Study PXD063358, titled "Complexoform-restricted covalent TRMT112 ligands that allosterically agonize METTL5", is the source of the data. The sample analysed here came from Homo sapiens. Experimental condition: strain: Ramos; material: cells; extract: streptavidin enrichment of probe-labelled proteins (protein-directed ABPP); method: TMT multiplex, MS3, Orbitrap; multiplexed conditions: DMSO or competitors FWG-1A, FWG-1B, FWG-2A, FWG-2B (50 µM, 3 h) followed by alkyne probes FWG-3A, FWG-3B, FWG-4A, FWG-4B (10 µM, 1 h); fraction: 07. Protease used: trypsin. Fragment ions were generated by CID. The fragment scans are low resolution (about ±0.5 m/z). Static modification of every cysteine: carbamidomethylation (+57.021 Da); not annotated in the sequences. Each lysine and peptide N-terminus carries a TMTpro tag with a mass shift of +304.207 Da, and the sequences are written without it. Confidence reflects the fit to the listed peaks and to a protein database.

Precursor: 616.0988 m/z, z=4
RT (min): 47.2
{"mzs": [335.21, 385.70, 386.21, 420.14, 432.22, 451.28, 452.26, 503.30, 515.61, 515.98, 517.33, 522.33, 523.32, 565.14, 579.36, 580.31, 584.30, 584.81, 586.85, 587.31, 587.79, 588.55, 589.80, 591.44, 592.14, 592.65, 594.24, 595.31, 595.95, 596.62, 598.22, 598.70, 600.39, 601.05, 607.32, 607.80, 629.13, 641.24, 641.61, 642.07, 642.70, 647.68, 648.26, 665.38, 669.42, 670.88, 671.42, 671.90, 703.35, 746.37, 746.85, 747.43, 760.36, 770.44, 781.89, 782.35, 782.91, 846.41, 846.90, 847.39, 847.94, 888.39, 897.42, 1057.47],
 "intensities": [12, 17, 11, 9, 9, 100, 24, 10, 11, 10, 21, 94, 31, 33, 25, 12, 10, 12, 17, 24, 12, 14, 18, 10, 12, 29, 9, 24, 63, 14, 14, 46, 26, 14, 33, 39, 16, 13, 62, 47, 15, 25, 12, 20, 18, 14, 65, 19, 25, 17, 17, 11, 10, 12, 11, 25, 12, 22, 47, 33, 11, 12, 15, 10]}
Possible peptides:
1. VKNPEDLSAETM[Oxidation]AK [confident]
Mods: oxidation on M12 | Elemental formula: C88[13C]21H184N20[15N]6O34S | Theoretical neutral mass: 2460.3716 Da | Share of listed intensity explained: 24% | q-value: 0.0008 | Protein match: Protein phosphatase methylesterase 1 (PPME1, Q9Y570) | Position in protein: 120-133 | Organism: Homo sapiens
Peaks accounted for:
451.28  y1
522.33  y2
846.90  b10++
523.32  y2 isotope
452.26  y1 isotope
669.42  y3
746.37  b8++
770.44  y4
781.89  b9++
1057.47  y7